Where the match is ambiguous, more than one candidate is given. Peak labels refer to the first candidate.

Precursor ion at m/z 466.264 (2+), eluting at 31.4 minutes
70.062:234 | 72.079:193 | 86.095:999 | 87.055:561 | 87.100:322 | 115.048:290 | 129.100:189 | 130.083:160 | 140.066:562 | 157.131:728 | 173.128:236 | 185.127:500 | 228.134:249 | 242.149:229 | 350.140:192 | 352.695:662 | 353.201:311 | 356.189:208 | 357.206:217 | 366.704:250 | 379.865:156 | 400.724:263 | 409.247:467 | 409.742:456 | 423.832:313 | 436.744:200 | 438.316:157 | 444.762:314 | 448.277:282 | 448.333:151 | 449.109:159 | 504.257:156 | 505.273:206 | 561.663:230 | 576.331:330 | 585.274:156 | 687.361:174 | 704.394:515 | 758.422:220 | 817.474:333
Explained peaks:
* 448.28 = y(4)
* 576.33 = y(5) +Q
* 704.39 = y(6) +Q
* 352.70 = y(6)^2
* 817.47 = y(7) +L
* 409.25 = y(7)^2
* 115.05 = b(1) +[Carbamyl]-A
* 228.13 = b(2) +L
* 356.19 = b(3) +Q
* 687.36 = y(6)-NH3
* 400.72 = y(7)-NH3^2
* 87.06 = a(1)
* 242.15 = int LQ
* 86.10 = imm L/I
Peptide call: [Carbamyl]-ALQQSTLK (confidence 85%)
Chemical formula: C39H70N12O14
Intensity explained: 44%
Bonds covered: 4 of 7
Measured neutral mass: 930.513 Da
Residues the ladder does not order: S5-K8

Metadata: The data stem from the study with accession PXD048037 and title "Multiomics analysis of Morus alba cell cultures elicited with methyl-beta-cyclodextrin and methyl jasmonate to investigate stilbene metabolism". Biological source: Morus alba. Conditions of this sample: material: suspension culture cells; extract: total protein, phenol extraction, tryptic digest. Proteins were cut into peptides with trypsin. The instrument was 6550 iFunnel Q-TOF LC/MS, and the fragmentation method was CID.